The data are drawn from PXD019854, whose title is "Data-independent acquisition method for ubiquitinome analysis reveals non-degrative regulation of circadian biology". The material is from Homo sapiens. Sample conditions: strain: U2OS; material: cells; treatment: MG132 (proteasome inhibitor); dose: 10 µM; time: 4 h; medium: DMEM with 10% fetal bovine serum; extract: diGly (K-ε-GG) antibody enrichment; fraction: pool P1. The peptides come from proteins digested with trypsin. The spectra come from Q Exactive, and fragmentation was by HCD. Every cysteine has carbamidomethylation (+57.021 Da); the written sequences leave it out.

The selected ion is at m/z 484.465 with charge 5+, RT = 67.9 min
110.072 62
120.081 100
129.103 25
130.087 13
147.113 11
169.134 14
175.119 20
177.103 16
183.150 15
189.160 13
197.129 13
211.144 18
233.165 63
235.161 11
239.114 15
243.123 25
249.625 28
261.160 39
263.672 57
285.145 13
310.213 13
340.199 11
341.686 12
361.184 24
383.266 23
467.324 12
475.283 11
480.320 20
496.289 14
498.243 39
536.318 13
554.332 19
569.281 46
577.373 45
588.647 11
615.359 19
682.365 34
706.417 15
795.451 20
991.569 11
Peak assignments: 175.119: y1 +R, 361.184: y3 +GE, 498.243: y4 +H, 249.625: y4++, 569.281: y5 +A, 285.145: y5++, 682.365: y6 +L, 341.686: y6++, 795.451: y7 +L, 991.569: y9 +PV, 496.289: y9++, 588.647: y16+++, 340.199: b2 +PK(+114.04), 554.332: b4 +TI, 536.318: b4-H2O, 169.134: internal PV-CO, 197.129: internal PV, 239.114: internal TH, 310.213: internal PVL, 110.072: imm(H), 120.081: imm(F)
Suggested sequence: PK(+114.04)TITGFQTHTTPVLLAHGER (0.99)
Modifications: a diglycine remnant of ubiquitin on K2; Monoisotopic mass: 2417.2815 Da; Intensity explained: 54%; Observed mass: 2417.289 Da; Stretches of unproven order: P1-K2, T3-I4, G6-T12, P13-V14, G19-E20